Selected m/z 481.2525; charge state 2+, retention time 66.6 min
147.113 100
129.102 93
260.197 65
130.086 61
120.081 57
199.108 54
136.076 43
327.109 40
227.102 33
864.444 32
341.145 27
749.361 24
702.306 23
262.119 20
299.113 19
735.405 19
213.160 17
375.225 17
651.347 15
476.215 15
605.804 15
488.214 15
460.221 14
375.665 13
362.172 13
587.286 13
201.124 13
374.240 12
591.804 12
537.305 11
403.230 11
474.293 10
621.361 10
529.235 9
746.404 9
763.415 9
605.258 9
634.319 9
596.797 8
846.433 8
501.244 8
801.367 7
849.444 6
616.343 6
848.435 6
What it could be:
#1 PENFVDIK - secure, 99%
Modifications: none
Calculated monoisotopic mass: 960.4916 Da
Explained intensity: 68%
Bonds covered: 7 of 7
Order not fixed by the main ion series: none
Ion assignments:
mz,ion
120.081,imm F
129.102,y1-H2O
130.086,y1-NH3
147.113,y1
199.108,a2
227.102,b2
260.197,y2
262.119,int(NF)
341.145,b3
362.172,int(FVD)
375.225,y3
460.221,a4
474.293,y4
476.215,int(NFVD)
488.214,b4
587.286,b5
621.361,y5
702.306,b6
735.405,y6
846.433,y7-H2O
864.444,y7

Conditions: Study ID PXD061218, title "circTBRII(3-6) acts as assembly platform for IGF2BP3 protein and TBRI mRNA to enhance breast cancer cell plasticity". Sampled organism(s): Homo sapiens. Experimental condition: strain: MDA-MB-231; material: cell lysate; extract: RNA pull-down with biotinylated antisense probe, on-bead tryptic digest. Peptides were generated by digestion with trypsin. Instrument and fragmentation method: Orbitrap Exploris 480, HCD.